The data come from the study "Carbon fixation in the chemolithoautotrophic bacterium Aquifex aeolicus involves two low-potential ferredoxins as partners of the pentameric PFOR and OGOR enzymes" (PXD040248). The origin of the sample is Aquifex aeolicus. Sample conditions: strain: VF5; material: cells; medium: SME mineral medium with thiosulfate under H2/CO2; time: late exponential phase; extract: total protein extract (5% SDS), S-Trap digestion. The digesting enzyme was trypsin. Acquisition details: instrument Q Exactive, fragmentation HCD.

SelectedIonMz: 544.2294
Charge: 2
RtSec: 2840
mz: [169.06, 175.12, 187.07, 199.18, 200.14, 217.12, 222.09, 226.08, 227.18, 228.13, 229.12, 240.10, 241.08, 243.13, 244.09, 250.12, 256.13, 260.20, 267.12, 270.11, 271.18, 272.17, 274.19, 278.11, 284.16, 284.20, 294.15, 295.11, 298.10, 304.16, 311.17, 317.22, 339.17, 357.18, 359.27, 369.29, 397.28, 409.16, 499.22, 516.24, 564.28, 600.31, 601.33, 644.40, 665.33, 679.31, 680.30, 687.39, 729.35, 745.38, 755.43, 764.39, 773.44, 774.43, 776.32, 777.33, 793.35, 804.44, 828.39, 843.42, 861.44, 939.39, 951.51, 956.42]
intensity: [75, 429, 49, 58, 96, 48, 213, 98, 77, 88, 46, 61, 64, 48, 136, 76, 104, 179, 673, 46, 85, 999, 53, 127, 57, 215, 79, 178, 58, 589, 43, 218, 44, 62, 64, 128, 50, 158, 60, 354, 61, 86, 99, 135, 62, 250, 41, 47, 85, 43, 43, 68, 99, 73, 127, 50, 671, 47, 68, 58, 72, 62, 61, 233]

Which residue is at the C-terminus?
R, that is, arginine.

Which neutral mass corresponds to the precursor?
The neutral mass is 1086.444 Da, from (m/z − 1.00728) × 2.

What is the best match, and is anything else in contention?
MYNYPDER (secure)

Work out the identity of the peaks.
- 175.12: y1
- 250.12: internal-YN-CO
- 267.12: a2
- 278.11: internal-YN
- 295.11: b2
- 304.16: y2
- 409.16: b3
- 499.22: y4-NH3
- 516.24: y4
- 679.31: y5
- 776.32: y6-NH3
- 793.35: y6
- 939.39: y7-NH3
- 956.42: y7

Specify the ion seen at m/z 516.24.
The ion observed at m/z 516.24 is y4. It represents the last 4 residues (PDER), charge 1+.